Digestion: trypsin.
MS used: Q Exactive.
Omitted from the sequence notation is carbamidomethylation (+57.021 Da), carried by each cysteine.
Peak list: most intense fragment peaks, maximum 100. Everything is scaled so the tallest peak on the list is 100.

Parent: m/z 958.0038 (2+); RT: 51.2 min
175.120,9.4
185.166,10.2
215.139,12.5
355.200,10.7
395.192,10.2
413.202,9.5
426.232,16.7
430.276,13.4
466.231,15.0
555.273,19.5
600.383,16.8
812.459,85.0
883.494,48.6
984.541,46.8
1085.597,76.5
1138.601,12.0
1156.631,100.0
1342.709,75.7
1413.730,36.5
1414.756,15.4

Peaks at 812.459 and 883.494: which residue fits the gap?
The spacing of 71.035 matches alanine (A), whose residue mass is 71.037.

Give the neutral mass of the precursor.
That works out to 1913.993 Da: (m/z − 1.00728) × 2.

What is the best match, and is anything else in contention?
ESITAAWATTAPDAVLAAR - 0.99

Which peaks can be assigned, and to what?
{"y_1": 175.120, "y_4": 430.276, "y_6": 600.383, "y_8": 812.459, "y_9": 883.494, "y_10": 984.541, "y_11": 1085.597, "y_12": 1156.631, "y_13": 1342.709, "y_14": 1413.730, "y_12-H2O": 1138.601, "b_4-H2O": 413.202, "b_6-H2O": 555.273, "internal-IT": 215.139}

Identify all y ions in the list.
y1, y4, y6, y8, y9, y10, y11, y12, y13 and y14.

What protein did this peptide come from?
SalK (RAM_20100, A0A9R0U962), residues 70 to 88.

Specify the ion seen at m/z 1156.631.
m/z 1156.631 is identified as y_12, representing the last 12 residues (ATTAPDAVLAAR), charge 1+.